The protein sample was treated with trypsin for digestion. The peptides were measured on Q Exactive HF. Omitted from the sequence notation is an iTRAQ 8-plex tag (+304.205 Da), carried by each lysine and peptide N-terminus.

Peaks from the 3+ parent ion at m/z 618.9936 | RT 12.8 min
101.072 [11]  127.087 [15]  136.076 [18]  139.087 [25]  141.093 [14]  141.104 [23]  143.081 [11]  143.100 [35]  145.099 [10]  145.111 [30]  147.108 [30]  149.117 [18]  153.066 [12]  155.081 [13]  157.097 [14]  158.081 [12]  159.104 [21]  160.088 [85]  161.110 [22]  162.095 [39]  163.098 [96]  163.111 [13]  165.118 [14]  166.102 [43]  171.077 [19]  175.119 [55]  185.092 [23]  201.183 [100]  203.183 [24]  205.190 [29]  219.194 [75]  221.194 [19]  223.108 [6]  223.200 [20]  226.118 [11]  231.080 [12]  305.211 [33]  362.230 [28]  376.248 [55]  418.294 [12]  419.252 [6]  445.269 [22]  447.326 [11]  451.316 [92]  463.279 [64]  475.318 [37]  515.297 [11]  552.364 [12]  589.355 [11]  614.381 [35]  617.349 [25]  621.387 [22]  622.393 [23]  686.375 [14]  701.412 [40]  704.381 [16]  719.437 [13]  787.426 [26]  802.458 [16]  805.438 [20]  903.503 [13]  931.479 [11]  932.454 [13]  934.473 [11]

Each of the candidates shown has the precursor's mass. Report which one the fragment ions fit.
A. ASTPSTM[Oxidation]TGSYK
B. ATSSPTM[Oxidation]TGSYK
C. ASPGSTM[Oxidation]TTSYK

C - ASPGSTM[Oxidation]TTSYK.

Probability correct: 0.99
Peak annotations:
ion	m/z
Y immonium	136.076
whole tag	305.211
b1	376.248
b2-18	445.269
y1	451.316
b2	463.279
a4	589.355
y2	614.381
b4	617.349
b5-18	686.375
y3	701.412
b5	704.381
b6-18	787.426
y4	802.458
b6	805.438
y5	903.503